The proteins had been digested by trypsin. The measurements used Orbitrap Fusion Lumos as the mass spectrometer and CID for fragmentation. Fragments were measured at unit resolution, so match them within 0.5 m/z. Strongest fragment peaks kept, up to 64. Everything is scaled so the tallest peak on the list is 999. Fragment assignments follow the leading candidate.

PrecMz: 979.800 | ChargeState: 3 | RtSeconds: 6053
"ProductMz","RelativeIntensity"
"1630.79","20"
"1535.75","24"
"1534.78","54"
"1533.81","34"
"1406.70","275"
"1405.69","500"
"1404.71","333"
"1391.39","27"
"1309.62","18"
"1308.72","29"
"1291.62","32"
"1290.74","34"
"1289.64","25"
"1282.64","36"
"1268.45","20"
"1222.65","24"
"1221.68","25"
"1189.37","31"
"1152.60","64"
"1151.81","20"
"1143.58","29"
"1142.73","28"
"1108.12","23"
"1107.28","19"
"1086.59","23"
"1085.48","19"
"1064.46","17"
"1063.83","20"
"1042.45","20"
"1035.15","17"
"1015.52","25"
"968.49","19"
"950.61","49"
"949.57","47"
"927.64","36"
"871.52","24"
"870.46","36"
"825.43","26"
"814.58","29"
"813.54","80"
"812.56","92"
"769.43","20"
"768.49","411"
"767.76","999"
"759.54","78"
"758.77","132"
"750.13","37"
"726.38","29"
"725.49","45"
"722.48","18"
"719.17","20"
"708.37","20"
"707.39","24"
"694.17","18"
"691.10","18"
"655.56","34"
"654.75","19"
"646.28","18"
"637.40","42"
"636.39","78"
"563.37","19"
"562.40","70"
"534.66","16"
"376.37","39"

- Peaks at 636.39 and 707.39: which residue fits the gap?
  The observed gap, 71.00, agrees with the residue mass of alanine (A), 71.04.

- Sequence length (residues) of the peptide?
  23 amino acid residues.

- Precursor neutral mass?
  2936.378 Da = 3 × (m/z − 1.00728).

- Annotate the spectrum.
  376.37 y1
562.40 y2
563.37 y2 M+1
636.39 b3
637.40 b3 M+1
707.39 b4
719.17 y11 2+
725.49 y3
758.77 y12-H2O 2+ or y12-NH3 2+
767.76 y12 2+
768.49 y20 3+
812.56 y4
870.46 b5
871.52 b5 M+1
949.57 y5
1151.81 y20 2+
1221.68 y8
1289.64 b10
1308.72 y9
1309.62 y9 M+1
1404.71 b11
1533.81 y12

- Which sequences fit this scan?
  (+229.16)-QYDAYGSAGFDPGASGSQHSYWK(+229.16) (prob. 99%)

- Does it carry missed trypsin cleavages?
  Count: 0.

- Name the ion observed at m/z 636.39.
  Identity of m/z 636.39: b3 - the first 3 residues (QYD), charge 1+.